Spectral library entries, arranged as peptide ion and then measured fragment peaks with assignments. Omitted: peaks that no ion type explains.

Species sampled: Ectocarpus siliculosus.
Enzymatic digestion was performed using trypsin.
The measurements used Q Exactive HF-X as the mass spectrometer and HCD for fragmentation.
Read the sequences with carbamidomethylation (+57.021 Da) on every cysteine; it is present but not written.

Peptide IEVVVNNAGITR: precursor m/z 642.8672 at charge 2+
[
102.0554 <110> (imm(E))
175.1189 <283> (y1)
215.1392 <372> (a2)
243.1092 <68> (NAG internal)
243.1339 <1000> (b2)
276.1670 <205> (y2)
342.2047 <431> (b3)
441.2724 <103> (b4)
446.2734 <78> (y4)
517.3101 <80> (y5)
631.3511 <127> (y6)
745.3947 <449> (y7)
844.4627 <537> (y8)
943.5320 <421> (y9)
1042.6019 <289> (y10)
]
Confidence: 99%

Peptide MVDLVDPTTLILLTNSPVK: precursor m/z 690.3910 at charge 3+
[
147.1135 <139> (y1)
169.1344 <83> (PV-CO internal)
185.1647 <83> (LV-CO internal)
187.1447 <182> (TL-CO internal)
197.1287 <78> (PV internal)
199.1805 <217> (LI-CO internal)
201.1238 <189> (DL-CO internal)
203.1215 <730> (a2)
213.1600 <87> (LV internal)
215.1394 <159> (TL internal)
227.1757 <119> (LI internal)
229.1183 <225> (DL internal)
231.1166 <285> (b2)
328.1864 <166> (VDL internal)
343.2345 <400> (y3)
346.1432 <399> (b3)
413.2411 <75> (y4-NH3)
430.2666 <210> (y4)
459.2274 <242> (b4)
544.3112 <257> (y5)
558.2966 <168> (b5)
627.3433 <94> (y6-H2O)
628.3325 <79> (y6-NH3)
645.3577 <915> (y6)
673.3219 <226> (b6)
740.4369 <109> (y7-H2O)
758.4421 <1000> (y7)
871.5282 <969> (y8)
954.4630 <233> (b9-H2O)
972.4698 <182> (b9)
984.6105 <381> (y9)
1067.5413 <108> (b10-H2O)
1085.5573 <177> (b10)
1097.6935 <104> (y10)
1396.8553 <77> (y13)
]
Confidence: 99%